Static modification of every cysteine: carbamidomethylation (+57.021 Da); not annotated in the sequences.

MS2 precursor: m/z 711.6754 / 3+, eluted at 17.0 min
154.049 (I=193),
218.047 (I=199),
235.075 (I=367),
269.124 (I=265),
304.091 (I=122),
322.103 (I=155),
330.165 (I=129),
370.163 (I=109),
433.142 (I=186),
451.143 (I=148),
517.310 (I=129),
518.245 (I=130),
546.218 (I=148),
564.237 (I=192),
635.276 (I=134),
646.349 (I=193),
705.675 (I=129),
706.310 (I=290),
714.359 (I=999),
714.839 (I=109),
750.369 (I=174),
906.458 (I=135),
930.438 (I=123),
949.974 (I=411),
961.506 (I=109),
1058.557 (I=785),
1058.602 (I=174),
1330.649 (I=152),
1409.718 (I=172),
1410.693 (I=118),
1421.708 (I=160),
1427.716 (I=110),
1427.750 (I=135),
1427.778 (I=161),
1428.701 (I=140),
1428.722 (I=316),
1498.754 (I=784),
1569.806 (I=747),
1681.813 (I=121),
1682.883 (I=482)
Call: SM(ox)SELAAPGNTPSLDEVRDK (99%)
Modified residues: oxidation on M2; Molecular formula: C87H145N25O35S; Monoisotopic mass: 2132.0056 Da; Precursor mass error: -0.6 ppm; Share of listed intensity explained: 77%; Backbone bonds with an ion: 11 of 19; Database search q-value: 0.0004; Order taken from the database: S1-M2, G9-T11, S13-D15, V17-K20
Peaks accounted for: y13++ = 714.359; y9+ = 1058.557; y14+ = 1498.754; y15+ = 1569.806; y16+ = 1682.883; y18++ = 949.974; b2+ = 235.075; b7+ = 706.310; internal PGN = 269.124; y5+ = 646.349; b5+ = 564.237; b4-H2O+ = 433.142; y13-H2O+ = 1409.718; b3+ = 322.103; y12+ = 1330.649; b4+ = 451.143; b5-H2O+ = 546.218; y17++ = 906.458; b6+ = 635.276; internal SEL = 330.165; y4+ = 517.310; p-H2O+++ = 705.675; b3-H2O+ = 304.091; y13-NH3+ = 1410.693; y13+ = 1427.716; y8+ = 961.506

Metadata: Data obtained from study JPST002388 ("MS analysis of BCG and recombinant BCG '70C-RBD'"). Sample conditions: organism: Mycobacterium bovis BCG; medium: Sauton medium; extract: SDS-PAGE gel band, in-gel trypsin digest. The proteins were cleaved with trypsin. Measurements were performed with TripleTOF 5600 as the instrument.